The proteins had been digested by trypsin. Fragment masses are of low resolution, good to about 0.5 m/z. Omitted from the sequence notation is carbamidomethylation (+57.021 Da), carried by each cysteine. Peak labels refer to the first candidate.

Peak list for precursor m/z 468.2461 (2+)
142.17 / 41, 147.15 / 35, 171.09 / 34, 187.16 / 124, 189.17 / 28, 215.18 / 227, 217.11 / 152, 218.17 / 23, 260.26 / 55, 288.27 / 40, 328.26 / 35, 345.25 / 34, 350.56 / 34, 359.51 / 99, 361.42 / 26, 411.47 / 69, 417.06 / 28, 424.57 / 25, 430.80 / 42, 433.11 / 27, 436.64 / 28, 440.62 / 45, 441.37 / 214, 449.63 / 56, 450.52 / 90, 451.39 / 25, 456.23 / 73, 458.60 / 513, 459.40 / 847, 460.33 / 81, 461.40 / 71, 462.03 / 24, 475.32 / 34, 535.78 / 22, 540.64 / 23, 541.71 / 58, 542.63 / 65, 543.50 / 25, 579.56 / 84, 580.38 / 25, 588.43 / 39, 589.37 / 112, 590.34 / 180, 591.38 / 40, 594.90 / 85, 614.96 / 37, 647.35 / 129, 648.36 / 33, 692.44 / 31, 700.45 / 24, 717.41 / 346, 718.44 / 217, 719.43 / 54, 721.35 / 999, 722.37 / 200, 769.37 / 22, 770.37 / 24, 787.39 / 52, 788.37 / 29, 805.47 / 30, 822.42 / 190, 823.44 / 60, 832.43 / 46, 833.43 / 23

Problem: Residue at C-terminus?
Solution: Lysine, i.e. K.

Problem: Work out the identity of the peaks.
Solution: 147.15 -> y1; 260.26 -> y2; 475.32 -> y4; 590.34 -> y5; 721.35 -> y6; 822.42 -> y7; 215.18 -> b2; 805.47 -> y7-17; 328.26 -> b3-18; 187.16 -> a2; 459.40 -> precursor-18^2+; 591.38 -> y5 iso1; 722.37 -> y6 iso1; 823.44 -> y7 iso1

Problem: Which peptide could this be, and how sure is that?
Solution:
1) ITMDNTIK (near certain, 99%)

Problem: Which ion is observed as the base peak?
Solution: It is y6 at m/z 721.35: the last 6 residues (MDNTIK), charge 1+.

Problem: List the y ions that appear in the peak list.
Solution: y1, y2, y4, y5, y6 and y7.